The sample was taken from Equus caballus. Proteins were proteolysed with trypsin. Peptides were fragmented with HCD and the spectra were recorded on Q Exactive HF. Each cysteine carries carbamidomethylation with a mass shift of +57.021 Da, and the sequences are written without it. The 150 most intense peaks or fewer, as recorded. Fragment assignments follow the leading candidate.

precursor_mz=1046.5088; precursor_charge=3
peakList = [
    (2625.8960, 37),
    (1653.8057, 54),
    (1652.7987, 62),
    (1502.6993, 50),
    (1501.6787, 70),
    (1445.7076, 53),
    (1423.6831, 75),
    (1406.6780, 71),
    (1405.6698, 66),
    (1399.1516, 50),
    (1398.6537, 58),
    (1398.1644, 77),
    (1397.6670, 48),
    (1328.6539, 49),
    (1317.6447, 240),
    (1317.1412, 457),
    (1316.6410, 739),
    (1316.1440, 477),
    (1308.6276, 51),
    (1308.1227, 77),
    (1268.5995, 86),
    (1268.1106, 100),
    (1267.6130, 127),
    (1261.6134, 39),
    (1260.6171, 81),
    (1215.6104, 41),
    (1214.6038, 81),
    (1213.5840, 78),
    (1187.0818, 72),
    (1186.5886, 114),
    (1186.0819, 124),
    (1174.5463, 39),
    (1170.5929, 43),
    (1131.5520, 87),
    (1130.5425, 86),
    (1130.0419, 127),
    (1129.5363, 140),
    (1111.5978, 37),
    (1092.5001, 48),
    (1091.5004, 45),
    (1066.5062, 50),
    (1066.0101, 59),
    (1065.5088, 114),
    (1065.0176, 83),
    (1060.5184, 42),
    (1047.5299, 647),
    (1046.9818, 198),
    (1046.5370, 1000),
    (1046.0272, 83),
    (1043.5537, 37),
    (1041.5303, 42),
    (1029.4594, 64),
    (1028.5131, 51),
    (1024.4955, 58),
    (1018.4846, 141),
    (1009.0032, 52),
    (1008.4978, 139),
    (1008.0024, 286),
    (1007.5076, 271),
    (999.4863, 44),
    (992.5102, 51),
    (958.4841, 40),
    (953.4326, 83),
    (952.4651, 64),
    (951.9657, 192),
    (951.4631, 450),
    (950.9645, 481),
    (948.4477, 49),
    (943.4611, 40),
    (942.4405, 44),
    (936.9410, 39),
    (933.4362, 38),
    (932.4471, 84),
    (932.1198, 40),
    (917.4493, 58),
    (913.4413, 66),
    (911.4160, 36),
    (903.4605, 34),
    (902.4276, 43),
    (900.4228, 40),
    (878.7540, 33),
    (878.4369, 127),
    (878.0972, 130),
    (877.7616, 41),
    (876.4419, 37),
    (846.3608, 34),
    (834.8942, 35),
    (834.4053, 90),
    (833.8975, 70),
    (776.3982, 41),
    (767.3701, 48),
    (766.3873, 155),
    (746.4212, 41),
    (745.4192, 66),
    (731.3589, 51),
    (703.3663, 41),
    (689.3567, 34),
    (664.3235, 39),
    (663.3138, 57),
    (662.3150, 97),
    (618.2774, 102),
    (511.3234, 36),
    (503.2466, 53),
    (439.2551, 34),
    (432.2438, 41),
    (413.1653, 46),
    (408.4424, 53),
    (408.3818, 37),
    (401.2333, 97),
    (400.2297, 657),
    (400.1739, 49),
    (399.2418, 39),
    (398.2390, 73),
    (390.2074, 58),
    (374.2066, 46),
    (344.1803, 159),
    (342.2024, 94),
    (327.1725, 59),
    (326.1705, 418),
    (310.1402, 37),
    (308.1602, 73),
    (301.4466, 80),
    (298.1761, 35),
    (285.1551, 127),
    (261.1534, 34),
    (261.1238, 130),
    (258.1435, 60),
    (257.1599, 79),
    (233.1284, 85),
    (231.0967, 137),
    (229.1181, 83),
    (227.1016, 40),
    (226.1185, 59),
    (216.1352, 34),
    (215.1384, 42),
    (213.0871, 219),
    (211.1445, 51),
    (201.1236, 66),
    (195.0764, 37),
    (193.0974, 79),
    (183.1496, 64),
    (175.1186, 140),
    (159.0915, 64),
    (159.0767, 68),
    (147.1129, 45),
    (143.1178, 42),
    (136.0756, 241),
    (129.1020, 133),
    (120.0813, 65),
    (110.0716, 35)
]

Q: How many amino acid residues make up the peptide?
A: It has 25 residues.

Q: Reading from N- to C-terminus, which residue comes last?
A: Arginine (R).

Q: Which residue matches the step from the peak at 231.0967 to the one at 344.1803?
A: With a residue mass of 113.0841, leucine or isoleucine (L/I) matches the gap of 113.0836.

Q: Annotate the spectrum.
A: y1 175.1186, y3 400.2297, y8 1041.5303, y13²⁺ 833.8975, y14²⁺ 902.4276, y15²⁺ 950.9645, y16²⁺ 1007.5076, y17²⁺ 1065.0176, y18²⁺ 1129.5363, y19²⁺ 1186.0819, y20²⁺ 1267.6130, y21²⁺ 1316.1440, y22²⁺ 1397.6670, y22³⁺ 932.1198, b2 231.0967, b3 344.1803, b6 767.3701, y7-NH3 911.4160, y8-NH3 1024.4955, y10-H2O²⁺ 662.3150, y11-NH3 1423.6831, y15-NH3²⁺ 942.4405, y23-NH3²⁺ 1445.7076, b2-H2O 213.0871, b3-H2O 326.1705, int IP-CO 183.1496, int DI-CO 201.1236, int IP 211.1445, int TI 215.1384, int PQ 226.1185, int PE 227.1016, int DI 229.1181, int YP-CO 233.1284, int YP 261.1238, int IYP 374.2066, int PYLE 503.2466, int PYLED 618.2774, int PYLEDI 731.3589, Imm-H 110.0716, Imm-Y 136.0756, Imm-W 159.0915, b3-H2O M+1 327.1725, y3 M+1 401.2333, y13²⁺ M+1 834.4053, y22³⁺ M+1 932.4471, y15²⁺ M+1 951.4631, y15²⁺ M+2 951.9657, y15²⁺ M+3 952.4651, y16²⁺ M+1 1008.0024, y16²⁺ M+2 1008.4978, y16²⁺ M+3 1009.0032, y18²⁺ M+1 1130.0419, y18²⁺ M+2 1130.5425, y19²⁺ M+1 1186.5886, y19²⁺ M+2 1187.0818, y20²⁺ M+1 1268.1106, y21²⁺ M+1 1316.6410, y21²⁺ M+2 1317.1412, y21²⁺ M+3 1317.6447, y22²⁺ M+1 1398.1644

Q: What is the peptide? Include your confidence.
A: ETIYPYLEDIPHPEVNWIPCRDPQR [0.99]